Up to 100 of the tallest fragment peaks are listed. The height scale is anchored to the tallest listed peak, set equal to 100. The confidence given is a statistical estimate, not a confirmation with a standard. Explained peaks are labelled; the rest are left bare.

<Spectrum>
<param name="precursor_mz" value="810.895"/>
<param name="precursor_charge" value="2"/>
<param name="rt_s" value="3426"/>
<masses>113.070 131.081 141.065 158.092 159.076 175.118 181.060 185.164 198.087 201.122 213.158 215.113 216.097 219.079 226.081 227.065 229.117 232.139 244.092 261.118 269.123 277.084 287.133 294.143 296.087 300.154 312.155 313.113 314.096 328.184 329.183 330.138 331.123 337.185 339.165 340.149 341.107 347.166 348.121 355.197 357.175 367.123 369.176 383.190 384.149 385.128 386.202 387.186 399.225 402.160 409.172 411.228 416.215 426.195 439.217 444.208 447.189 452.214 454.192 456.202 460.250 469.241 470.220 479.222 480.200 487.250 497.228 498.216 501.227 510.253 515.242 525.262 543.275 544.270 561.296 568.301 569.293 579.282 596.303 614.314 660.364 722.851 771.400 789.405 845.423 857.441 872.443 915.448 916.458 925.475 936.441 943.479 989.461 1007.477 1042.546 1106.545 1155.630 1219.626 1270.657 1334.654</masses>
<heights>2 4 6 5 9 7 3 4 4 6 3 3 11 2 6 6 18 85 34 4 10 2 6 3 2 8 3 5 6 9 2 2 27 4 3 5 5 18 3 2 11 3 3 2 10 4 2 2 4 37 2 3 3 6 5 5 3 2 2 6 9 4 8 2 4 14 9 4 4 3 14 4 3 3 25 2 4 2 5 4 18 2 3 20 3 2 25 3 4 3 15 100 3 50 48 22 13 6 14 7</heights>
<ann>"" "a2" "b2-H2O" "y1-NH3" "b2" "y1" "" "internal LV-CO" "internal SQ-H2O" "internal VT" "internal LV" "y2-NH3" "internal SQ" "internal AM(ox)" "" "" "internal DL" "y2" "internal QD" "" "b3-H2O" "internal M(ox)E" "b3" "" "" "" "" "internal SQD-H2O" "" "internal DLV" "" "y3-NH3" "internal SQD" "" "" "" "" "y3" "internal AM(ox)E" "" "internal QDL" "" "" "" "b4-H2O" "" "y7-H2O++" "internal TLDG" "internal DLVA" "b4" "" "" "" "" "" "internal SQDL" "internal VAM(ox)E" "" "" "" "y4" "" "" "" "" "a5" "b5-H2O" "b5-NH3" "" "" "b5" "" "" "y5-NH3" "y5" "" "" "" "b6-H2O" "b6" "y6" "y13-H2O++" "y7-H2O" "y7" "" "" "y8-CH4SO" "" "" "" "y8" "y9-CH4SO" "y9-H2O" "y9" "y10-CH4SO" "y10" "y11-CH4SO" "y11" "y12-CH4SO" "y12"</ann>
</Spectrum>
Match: ASQDLVAM(ox)EVTLDGR, 0.99
Bonds covered: 13 of 14 | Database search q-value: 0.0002 | Source protein: Uncharacterized protein (NITMOv2_4476, A0A0K2GIT2) | Observed mass: 1619.775 Da | Residues the ladder does not order: A1-S2

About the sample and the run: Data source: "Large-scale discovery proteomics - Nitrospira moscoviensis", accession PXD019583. Sample source (organism): Nitrospira moscoviensis. Conditions of this sample: run type: fraction series; strain: M-1; genome: NZ_CP011801.1; material: cells; medium: NOB mineral salts medium with nitrite; setting: membrane bioreactor, steady state; extract: soluble protein fraction, high pH reversed-phase fractionated; fraction: high pH fraction 3. Enzyme: trypsin. Mass spectrometer: Q Exactive.